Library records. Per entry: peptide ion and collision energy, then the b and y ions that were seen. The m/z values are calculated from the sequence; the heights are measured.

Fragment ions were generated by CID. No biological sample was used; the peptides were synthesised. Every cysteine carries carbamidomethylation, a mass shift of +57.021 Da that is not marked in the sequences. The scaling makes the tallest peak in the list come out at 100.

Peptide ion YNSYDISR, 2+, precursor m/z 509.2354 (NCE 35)
175.119	2	y1
262.151	11	y2
278.114	47	b2
365.146	8	b3
375.235	10	y3
427.704	2	y7^2
490.262	26	y4
643.236	4	b5
653.325	22	y5
740.357	100	y6
756.320	2	b6
854.400	7	y7

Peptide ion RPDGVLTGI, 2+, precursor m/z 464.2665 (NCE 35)
132.102	2	y1
189.123	36	y2
254.161	9	b2
290.171	53	y3
369.188	3	b3
370.208	18	b7^2
398.719	30	b8^2
403.255	24	y4
525.278	33	b5
638.362	100	b6
674.372	3	y7
739.410	89	b7
796.431	47	b8

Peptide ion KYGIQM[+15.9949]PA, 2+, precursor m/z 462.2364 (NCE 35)
187.108	68	y2
292.166	9	b2
334.143	30	y3
349.187	3	b3
369.186	9	b6^2
417.713	7	b7^2
575.286	2	y5
590.330	24	b5
632.307	8	y6
737.365	100	b6
795.371	1	y7

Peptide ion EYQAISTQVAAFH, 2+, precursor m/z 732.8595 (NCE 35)
293.113	1	b2
303.145	10	y2
374.182	41	y3
387.201	1	y7^2
421.172	7	b3
445.219	21	y4
487.259	2	y9^2
492.209	13	b4
522.777	6	y10^2
544.288	16	y5
586.807	9	y11^2
605.293	39	b5
668.338	14	y12^2
672.346	13	y6
692.325	17	b6
773.394	19	y7
793.373	4	b7
860.426	100	y8
921.431	9	b8
973.510	26	y9
1020.500	17	b9
1044.547	19	y10
1091.537	40	b10
1162.574	8	b11
1172.606	4	y11
1309.642	15	b12

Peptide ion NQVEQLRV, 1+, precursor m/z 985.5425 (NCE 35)
342.177	18	b3
387.271	10	y3
471.220	16	b4
515.330	100	y4
599.278	15	b5
644.373	10	y5
712.362	28	b6
743.441	12	y6
868.464	99	b7
871.500	17	y7

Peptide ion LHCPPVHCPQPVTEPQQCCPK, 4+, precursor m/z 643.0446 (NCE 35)
244.166	1	y2
251.150	1	b2
404.196	3	y3
409.523	5	b10^3
411.181	1	b3
441.874	3	b11^3
459.202	91	y7^2
474.897	17	b12^3
501.226	1	b8^2
508.234	6	b4
523.723	4	y8^2
551.594	2	b14^3
564.227	7	y4
574.247	7	y9^2
613.781	30	b10^2
623.781	1	y10^2
626.631	6	b16^3
669.317	7	b17^3
672.308	1	y11^2
692.285	10	y5
711.842	28	b12^2
720.333	1	y18^3
722.661	5	b18^3
762.366	11	b13^2
773.676	1	y19^3
776.004	2	b19^3
819.362	2	y20^3
820.344	2	y6
826.887	100	b14^2
864.879	2	y14^2
917.397	24	y7
939.443	2	b16^2
1046.439	2	y8
1147.487	5	y9

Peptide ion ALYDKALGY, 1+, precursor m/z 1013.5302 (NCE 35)
348.192	2	b3
463.219	9	b4
551.319	8	y5
591.314	27	b5
662.351	48	b6
666.346	7	y6
775.435	100	b7
829.409	8	y7
832.456	44	b8

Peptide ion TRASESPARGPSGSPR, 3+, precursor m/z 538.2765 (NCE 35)
175.119	6	y1
258.156	7	b2
272.172	4	y2
300.659	6	y6^2
329.193	3	b3
359.204	1	y3
365.180	3	b7^2
407.220	5	y8^2
416.225	12	y4
442.738	3	y9^2
478.749	38	b9^2
491.265	12	y10^2
503.257	10	y5
507.260	14	b10^2
545.268	23	b5
555.786	3	b11^2
599.302	11	y12^2
600.310	19	y6
627.813	7	b13^2
632.300	19	b6
642.818	26	y13^2
657.331	67	y7
671.329	50	b14^2
678.337	100	y14^2
719.855	14	b15^2
729.353	24	b7
800.390	8	b8

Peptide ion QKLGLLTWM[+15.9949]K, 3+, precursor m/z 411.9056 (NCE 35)
129.084	22	b2^2
240.617	4	y3^2
257.161	4	b2
270.679	22	b5^2
291.141	48	y4^2
294.148	7	y2
327.221	44	b6^2
347.683	22	y5^2
377.745	19	b7^2
404.225	11	y6^2
480.228	44	y3
489.278	7	y8^2
540.350	11	b5
544.302	11	b9^2
553.326	4	y9^2
581.275	100	y4
653.434	7	b6
694.359	11	y5

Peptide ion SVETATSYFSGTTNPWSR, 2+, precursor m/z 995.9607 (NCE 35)
417.198	2	b4
448.230	1	y3
488.235	3	b5
545.283	49	y4
576.775	1	y10^2
589.283	3	b6
658.307	5	y11^2
659.326	23	y5
676.315	4	b7
701.823	2	y12^2
752.347	3	y13^2
760.374	17	y6
787.865	3	y14^2
838.389	8	y15^2
839.378	9	b8
861.421	15	y7
902.910	9	y16^2
918.443	29	y8
952.445	10	y17^2
986.447	100	b9
1005.475	38	y9
1073.479	6	b10
1130.500	4	b11
1152.543	35	y10
1231.548	4	b12
1315.607	22	y11
1332.595	5	b13
1402.639	16	y12
1446.638	22	b14
1503.686	12	y13
1543.691	1	b15
1574.723	3	y14
1675.771	1	y15
1729.770	3	b16
1816.802	4	b17

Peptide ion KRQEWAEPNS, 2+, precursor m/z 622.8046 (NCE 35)
220.093	4	y2
285.203	4	b2
317.146	52	y3
446.188	3	y4
464.735	6	b7^2
513.262	10	b8^2
517.225	2	y5
542.305	8	b4
558.757	1	y9^2
570.283	26	b9^2
703.305	3	y6
728.384	11	b5
799.421	15	b6
928.464	100	b7
960.406	1	y8
1116.507	3	y9

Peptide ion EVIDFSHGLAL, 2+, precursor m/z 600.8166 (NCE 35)
203.139	39	y2
229.118	14	b2
342.202	4	b3
373.245	2	y4
430.219	2	y8^2
457.229	4	b4
486.761	23	y9^2
499.751	15	b9^2
510.303	5	y5
535.269	100	b10^2
691.330	2	b6
744.404	17	y7
828.389	3	b7
859.431	38	y8
885.410	2	b8
972.515	32	y9
998.494	70	b9
1069.531	27	b10

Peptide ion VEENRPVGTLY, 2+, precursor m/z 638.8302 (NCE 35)
182.081	24	y1
229.118	6	b2
295.165	39	y2
314.656	4	b5^2
358.161	4	b3
363.182	1	b6^2
396.213	35	y3
403.232	2	y7^2
441.227	22	b8^2
460.253	4	y8^2
472.204	5	b4
491.751	39	b9^2
524.775	47	y9^2
548.293	100	b10^2
552.303	32	y5
589.296	11	y10^2
628.305	1	b5
725.358	14	b6
805.457	2	y7
824.426	4	b7
881.448	25	b8
919.500	2	y8
982.495	50	b9
1048.542	20	y9
1095.579	83	b10